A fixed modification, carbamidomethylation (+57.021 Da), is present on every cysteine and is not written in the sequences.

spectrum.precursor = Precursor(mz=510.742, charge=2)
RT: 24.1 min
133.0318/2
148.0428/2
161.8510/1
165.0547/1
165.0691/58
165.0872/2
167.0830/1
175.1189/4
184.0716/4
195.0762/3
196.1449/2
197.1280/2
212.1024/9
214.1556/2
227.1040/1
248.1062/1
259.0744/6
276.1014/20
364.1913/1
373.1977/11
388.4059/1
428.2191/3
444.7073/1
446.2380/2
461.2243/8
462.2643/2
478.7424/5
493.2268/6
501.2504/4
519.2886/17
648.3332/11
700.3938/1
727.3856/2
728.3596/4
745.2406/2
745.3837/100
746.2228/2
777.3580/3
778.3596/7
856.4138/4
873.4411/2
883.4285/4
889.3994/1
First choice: M(ox)QPEGSSLR
Probability correct: 0.99
Competing matches: none close
Chemical formula: C40H69N13O16S; Bond coverage: 6 of 8; From protein: Apolipoprotein B-100 (BV898_00099, A0A1W0XEP6); Position in protein: 1171-1179; Species: Hypsibius exemplaris; Precursor neutral mass: 1019.469 Da; Stretches of unproven order: S6-L8
Assigned peaks:
133.0318/2 [unassigned]
148.0428/2 [unassigned]
161.8510/1 [unassigned]
165.0547/1 [unassigned]
165.0691/58 [unassigned]
165.0872/2 [unassigned]
167.0830/1 [unassigned]
175.1189/4 [y1]
184.0716/4 [unassigned]
195.0762/3 [unassigned]
196.1449/2 [unassigned]
197.1280/2 [unassigned]
212.1024/9 [b2-CH4SO]
214.1556/2 [unassigned]
227.1040/1 [internal-PE]
248.1062/1 [a2]
259.0744/6 [b2-NH3]
276.1014/20 [b2]
364.1913/1 [y7-H2O^2+]
373.1977/11 [y7^2+]
388.4059/1 [unassigned]
428.2191/3 [y8-H2O^2+]
444.7073/1 [unassigned]
446.2380/2 [unassigned]
461.2243/8 [unassigned]
462.2643/2 [y4]
478.7424/5 [parent-CH4SO^2+]
493.2268/6 [unassigned]
501.2504/4 [unassigned]
519.2886/17 [y5]
648.3332/11 [y6]
700.3938/1 [unassigned]
727.3856/2 [unassigned]
728.3596/4 [y7-NH3]
745.2406/2 [unassigned]
745.3837/100 [y7]
746.2228/2 [unassigned]
777.3580/3 [unassigned]
778.3596/7 [unassigned]
856.4138/4 [y8-NH3]
873.4411/2 [y8]
883.4285/4 [unassigned]
889.3994/1 [unassigned]

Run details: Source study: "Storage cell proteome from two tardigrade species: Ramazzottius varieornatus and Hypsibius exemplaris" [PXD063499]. Species in the dataset: Ramazzottius varieornatus and Hypsibius exemplaris. Sample details: material: storage cells; treatment: starved 48 h. Proteolysis was carried out with trypsin. How were the spectra acquired? On Orbitrap Exploris 480, using HCD.